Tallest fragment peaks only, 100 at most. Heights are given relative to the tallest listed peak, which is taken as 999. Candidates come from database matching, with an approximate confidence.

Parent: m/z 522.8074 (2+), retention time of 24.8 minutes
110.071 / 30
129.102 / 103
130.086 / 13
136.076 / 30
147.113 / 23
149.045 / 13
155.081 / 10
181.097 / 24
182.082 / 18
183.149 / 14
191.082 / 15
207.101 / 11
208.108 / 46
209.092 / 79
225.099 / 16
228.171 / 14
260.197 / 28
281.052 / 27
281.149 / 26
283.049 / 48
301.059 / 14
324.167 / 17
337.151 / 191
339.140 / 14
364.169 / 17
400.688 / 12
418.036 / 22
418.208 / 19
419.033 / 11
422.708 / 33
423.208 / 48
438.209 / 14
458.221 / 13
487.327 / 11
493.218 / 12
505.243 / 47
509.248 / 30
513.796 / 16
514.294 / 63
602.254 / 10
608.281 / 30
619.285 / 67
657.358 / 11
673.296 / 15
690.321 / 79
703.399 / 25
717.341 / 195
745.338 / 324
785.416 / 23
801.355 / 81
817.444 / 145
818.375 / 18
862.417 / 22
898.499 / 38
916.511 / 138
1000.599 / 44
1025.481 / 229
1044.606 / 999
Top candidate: KVNSEVQLK, very likely, 90%
Modified residues: none; Molecular formula: C45H81N13O15; Bonds covered: 7 of 8; Protein: Zinc finger protein 385A (ZNF385A, Q96PM9); Position in protein: 269-277; Neutral mass: 1043.600 Da; Order taken from the database: S4-E5
Peak identities: y1 at 147.113, y2 at 260.197, y4 at 487.327, y6 at 703.399, y7 at 817.444, y8 at 916.511, b2 at 228.171, b6 at 657.358, b7 at 785.416, b8 at 898.499, y1-H2O at 129.102, y1-NH3 at 130.086, precursor-H2O^2 at 513.796, precursor-NH3^2 at 514.294, precursor at 1044.606
Likely also present: QPQANSHVY [z=2] - y1 at 182.082, y2 at 281.149, y3 at 418.208, y4 at 505.243, y5 at 619.285, y6 at 690.321, y7 at 818.375, b8 at 862.417

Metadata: Species of origin: Homo sapiens. Was there a digestion step? No, the peptides were measured without protease treatment. MS/MS acquired on Orbitrap Ascend.